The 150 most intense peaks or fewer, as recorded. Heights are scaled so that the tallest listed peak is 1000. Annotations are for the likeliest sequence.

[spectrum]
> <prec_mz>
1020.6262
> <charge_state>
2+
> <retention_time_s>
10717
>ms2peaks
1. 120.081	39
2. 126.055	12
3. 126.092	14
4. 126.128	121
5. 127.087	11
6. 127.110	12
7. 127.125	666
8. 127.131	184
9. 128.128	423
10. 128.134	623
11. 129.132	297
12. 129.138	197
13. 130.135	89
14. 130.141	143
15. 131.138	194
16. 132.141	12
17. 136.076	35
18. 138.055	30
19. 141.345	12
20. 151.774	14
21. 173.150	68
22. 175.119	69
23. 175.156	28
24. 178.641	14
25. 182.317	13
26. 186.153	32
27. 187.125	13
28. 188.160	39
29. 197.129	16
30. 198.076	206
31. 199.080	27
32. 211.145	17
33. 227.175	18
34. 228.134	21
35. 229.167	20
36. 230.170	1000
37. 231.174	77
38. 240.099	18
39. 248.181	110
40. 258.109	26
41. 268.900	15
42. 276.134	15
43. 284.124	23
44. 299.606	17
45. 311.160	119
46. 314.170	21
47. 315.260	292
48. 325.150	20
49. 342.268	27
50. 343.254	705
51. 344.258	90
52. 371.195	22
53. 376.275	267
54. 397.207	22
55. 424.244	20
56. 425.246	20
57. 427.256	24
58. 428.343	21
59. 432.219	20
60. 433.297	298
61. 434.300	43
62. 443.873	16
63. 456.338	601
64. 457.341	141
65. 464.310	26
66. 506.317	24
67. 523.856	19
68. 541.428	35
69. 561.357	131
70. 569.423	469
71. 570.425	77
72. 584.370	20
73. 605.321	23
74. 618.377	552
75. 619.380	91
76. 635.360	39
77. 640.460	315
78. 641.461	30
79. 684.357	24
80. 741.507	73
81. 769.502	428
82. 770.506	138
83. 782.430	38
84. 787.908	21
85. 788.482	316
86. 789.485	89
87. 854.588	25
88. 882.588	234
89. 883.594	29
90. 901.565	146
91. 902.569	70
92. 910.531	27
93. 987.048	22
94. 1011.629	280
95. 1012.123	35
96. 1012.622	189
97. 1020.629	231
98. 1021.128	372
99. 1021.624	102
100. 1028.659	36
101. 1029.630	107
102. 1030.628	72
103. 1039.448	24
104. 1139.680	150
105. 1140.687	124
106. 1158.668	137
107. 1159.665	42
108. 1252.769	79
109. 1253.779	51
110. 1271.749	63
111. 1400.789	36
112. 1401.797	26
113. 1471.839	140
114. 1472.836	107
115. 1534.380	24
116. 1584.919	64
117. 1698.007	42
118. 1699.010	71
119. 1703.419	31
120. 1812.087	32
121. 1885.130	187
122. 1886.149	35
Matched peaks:
y1 +K(+229.16) 376.275
y2 +G 433.297
y3 +Q 561.357
y4 +G 618.377
y5 +K(+42.01) 788.482
y6 +L 901.565
y7 +Q 1029.630
y8 +E 1158.668
y9 +L 1271.749
y10 +E 1400.789
y11 +A 1471.839
y12 +L 1584.919
y13 +L 1698.007
b1 +(+229.16)-I 343.254
b2 +L 456.338
b3 +L 569.423
b4 +A 640.460
b5 +E 769.502
b6 +L 882.588
b7 +E 1011.629
b8 +Q 1139.680
b9 +L 1252.769
a1 315.260
a2 428.343
a3 541.428
a5 741.507
a6 854.588
precursor 2+ 1020.629
internal LL 227.175
internal K(+42.01)G 228.134
internal EQ-H2O 240.099
internal EQ 258.109
internal LAE 314.170
internal LEQ 371.195
internal LLAE 427.256
immonium K(ac)-NH3 126.092
tag ion 230.170
tag reporter 126.128
tag reporter 127.125
tag reporter 127.131
tag reporter 128.128
tag reporter 128.134
tag reporter 129.132
tag reporter 129.138
tag reporter 130.135
tag reporter 130.141
tag reporter 131.138
tag reporter 13C 132.141
tag ion 13C 231.174
b1 13C 344.258
y2 13C 434.300
b2 13C 457.341
b3 13C 570.425
y4 13C 619.380
b4 13C 641.461
b5 13C 770.506
y5 13C 789.485
b6 13C 883.594
y6 13C 902.569
precursor 2+ 13C 1021.128
precursor 2+ 13C2 1021.624
y7 13C 1030.628
b8 13C 1140.687
y8 13C 1159.665
b9 13C 1253.779
y10 13C 1401.797
y11 13C 1472.836
y13 13C 1699.010
Candidate peptides:
#1 (+229.16)-ILLAELEQLK(+42.01)GQGK(+229.16) - 0.90
Molecular formula: C87[13C]8H164N20[15N]2O26
Theoretical neutral mass: 2039.2396 Da
Backbone bonds with an ion: 13 of 13
From protein: Vimentin (VIM, P08670)
Protein positions: 130-143
Species: Homo sapiens
Observed mass: 2039.238 Da

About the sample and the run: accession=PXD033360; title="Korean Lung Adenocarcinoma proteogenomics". Material from Homo sapiens was analysed. Recorded for this sample: material: lung tissue; clinical group: never-smoker lung adenocarcinoma without EGFR or ALK alteration; extract: tryptic peptides, high-pH reversed-phase fraction, global proteome; fraction: 20. Cleavage enzyme: trypsin. Mass spectrometer: Q Exactive. Fragmentation method: HCD.